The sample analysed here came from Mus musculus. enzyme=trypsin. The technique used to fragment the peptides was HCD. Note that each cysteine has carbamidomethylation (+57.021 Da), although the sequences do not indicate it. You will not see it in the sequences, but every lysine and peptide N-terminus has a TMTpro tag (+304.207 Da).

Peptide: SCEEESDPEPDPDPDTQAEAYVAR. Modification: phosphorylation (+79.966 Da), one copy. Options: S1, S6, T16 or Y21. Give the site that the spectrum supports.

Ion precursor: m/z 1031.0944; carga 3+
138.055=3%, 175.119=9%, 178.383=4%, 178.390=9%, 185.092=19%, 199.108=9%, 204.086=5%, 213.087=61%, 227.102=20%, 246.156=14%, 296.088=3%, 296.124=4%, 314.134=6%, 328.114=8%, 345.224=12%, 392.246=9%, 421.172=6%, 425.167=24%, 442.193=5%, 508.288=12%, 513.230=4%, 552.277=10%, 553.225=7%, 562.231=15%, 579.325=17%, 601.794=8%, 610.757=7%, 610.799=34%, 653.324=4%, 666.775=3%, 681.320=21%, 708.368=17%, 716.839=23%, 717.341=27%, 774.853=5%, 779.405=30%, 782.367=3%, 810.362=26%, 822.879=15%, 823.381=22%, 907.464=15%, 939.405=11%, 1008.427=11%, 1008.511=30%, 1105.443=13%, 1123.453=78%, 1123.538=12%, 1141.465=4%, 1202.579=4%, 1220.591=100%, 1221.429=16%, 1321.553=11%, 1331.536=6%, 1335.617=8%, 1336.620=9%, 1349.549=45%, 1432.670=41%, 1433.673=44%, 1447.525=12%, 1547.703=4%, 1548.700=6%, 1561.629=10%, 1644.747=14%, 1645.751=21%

With the modification at S6, the peptide reads SCEEES(ph)DPEPDPDPDTQAEAYVAR. S6, not S1, is consistent with b3 at 681.320, b4 at 810.362 and b5 at 939.405. The observation of y11(2+) at 610.799, y11 at 1220.591 and y13 at 1432.670 is consistent with S6 and inconsistent with T16. Compatible with y11(2+) at 610.799, y11 at 1220.591 and y13 at 1432.670: S6. Not compatible: Y21.

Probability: 99%
Fragment matches:
  1220.591 y11
  1123.453 b7-H3PO4
  213.087 int. DP
  1349.549 b9-H3PO4
  1433.673 y13+i
  1432.670 y13
  610.799 y11(2+)
  1008.511 y9
  779.405 y7
  717.341 y13(2+)+i
  810.362 b4
  425.167 int. PDPD
  716.839 y13(2+)
  823.381 y15(2+)+i
  1645.751 y15+i
  681.320 b3
  227.102 int. PE
  185.092 int. DP-CO
  579.325 y5
  708.368 y6
  1221.429 b7
  907.464 y8
  822.879 y15(2+)
  246.156 y2
  1644.747 y15
  1447.525 b9
  1123.538 y10
  508.288 y4
  345.224 y3
  1008.427 b6-H3PO4
  939.405 b5
  1561.629 b11-H3PO4
  552.277 b2
  392.246 b1
  175.119 y1
  199.108 int. PE-CO
  1336.620 y12+i
  1335.617 y12
  328.114 int. DPD
  601.794 y11-H2O(2+)
  1548.700 y14+i
  314.134 int. PDT
  442.193 int. PDTQ
  296.124 int. PDT-H2O
  1202.579 y11-H2O
  513.230 int. PDTQA
  1141.465 y20(2+)
  653.324 a3
  1547.703 y14
  782.367 a4